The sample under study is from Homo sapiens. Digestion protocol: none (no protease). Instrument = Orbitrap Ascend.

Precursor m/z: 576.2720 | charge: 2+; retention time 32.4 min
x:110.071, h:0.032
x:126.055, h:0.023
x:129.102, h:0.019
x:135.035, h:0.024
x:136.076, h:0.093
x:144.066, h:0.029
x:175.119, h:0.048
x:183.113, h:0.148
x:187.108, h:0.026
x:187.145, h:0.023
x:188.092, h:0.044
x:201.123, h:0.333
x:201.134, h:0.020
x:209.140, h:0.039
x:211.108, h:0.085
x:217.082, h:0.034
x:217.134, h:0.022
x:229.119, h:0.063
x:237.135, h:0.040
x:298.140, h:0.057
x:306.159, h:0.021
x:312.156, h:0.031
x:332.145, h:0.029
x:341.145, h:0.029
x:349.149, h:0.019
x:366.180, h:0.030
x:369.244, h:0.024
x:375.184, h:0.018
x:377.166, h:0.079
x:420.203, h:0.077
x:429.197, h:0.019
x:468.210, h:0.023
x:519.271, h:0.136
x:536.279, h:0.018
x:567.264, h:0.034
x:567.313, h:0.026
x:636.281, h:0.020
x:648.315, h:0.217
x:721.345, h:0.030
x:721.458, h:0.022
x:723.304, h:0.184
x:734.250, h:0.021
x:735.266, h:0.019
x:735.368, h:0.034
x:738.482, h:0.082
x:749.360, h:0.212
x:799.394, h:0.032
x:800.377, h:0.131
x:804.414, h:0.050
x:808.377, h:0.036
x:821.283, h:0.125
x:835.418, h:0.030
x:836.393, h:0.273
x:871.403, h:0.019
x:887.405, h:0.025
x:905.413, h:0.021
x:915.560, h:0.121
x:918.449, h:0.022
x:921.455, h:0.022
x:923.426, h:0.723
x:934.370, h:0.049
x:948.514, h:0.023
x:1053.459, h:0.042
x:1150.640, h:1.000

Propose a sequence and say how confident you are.
#1 EVSSTEVNMR (99%)

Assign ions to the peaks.
923.426 (y8) | 201.123 (a2) | 836.393 (y7) | 648.315 (y5) | 749.360 (y6) | 519.271 (y4) | 211.108 (b2-H2O) | 420.203 (y3) | 229.119 (b2) | 298.140 (b3-H2O) | 175.119 (y1) | 567.264 (precursor-H2O(2+)) | 366.180 (y6-H2O(2+)) | 187.108 (internal VS) | 306.159 (y2) | 905.413 (y8-H2O) | 375.184 (y6(2+))

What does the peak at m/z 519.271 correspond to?
Assignment for m/z 519.271: y4, i.e. the last 4 residues (VNMR), charge 1+.

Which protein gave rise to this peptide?
Fc receptor-like protein 6 (FCRL6, Q6DN72), residues 409 to 418.